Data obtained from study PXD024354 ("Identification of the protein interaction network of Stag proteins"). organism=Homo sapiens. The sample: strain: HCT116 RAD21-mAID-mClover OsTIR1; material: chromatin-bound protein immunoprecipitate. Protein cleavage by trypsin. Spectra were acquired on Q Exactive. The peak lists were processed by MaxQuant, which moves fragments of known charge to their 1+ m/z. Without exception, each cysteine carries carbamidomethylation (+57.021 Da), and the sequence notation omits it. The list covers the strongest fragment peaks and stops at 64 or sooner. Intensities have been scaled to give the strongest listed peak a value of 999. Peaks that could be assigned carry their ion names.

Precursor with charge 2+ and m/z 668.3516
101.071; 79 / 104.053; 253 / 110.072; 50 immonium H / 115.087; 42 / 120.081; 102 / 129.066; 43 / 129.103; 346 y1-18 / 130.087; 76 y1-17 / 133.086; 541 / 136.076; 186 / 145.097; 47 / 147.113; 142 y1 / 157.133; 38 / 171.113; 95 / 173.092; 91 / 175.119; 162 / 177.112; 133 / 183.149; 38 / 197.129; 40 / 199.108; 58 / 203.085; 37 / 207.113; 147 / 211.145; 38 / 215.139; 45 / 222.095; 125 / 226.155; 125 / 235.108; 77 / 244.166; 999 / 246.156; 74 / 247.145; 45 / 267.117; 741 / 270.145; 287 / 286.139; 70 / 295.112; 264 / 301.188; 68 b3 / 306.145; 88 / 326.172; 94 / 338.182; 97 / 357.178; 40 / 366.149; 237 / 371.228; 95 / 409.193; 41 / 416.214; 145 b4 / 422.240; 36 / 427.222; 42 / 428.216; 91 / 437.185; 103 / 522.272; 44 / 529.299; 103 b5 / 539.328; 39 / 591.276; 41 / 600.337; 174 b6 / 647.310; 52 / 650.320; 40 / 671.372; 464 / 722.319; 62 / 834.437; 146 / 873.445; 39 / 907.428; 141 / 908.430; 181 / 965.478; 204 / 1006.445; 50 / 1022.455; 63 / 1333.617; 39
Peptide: KTADLAPHPEEK
Assignment confidence: 0.90
Next best: none in contention
Elemental formula: C58H94N16O20
Monoisotopic mass: 1334.6830 Da
Precursor mass error: +4.2 ppm
Explained intensity: 13%
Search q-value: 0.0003
Protein's organism: Homo sapiens
Residues whose order the peaks leave open: K1-A3, P7-E11